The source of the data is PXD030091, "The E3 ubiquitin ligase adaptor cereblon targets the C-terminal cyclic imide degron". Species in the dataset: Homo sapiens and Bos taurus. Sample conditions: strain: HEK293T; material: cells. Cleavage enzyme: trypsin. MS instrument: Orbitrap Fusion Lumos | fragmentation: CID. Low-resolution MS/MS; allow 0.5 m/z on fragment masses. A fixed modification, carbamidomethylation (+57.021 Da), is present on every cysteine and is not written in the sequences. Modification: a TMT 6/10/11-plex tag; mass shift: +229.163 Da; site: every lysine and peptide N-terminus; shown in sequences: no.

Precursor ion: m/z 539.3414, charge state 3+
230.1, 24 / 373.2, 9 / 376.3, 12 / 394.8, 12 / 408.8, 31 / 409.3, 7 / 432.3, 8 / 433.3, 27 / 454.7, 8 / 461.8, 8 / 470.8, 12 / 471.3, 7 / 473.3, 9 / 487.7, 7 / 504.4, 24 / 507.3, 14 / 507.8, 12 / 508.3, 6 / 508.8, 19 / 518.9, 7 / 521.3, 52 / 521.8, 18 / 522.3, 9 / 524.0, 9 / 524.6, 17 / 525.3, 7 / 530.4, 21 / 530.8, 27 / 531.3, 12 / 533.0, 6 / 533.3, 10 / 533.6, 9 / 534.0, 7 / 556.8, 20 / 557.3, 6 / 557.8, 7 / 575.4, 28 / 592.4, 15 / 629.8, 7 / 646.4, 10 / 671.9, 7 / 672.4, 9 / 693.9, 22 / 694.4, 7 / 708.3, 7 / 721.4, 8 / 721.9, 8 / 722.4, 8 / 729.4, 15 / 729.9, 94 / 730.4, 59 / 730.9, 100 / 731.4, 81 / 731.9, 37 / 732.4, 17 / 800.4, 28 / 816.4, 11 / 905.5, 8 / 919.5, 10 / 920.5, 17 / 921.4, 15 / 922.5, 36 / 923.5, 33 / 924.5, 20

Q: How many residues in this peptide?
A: 10 amino acid residues.

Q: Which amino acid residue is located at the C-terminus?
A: Residue: lysine (K).

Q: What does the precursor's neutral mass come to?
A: Subtract 1.00728 from the m/z and multiply the result by 3: 1615.002 Da.

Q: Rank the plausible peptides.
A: GTKAPQAAGK
How sure: high
Alternatives: nothing close

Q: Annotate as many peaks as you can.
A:
- 376.3: y1
- 433.3: y2
- 504.4: y3
- 575.4: y4
- 800.4: y6
- 373.2: b3^2+
- 816.4: b4
- 408.8: b4^2+
- 521.3: b6^2+
- 556.8: b7^2+
- 592.4: b8^2+
- 533.6: precursor-18^3+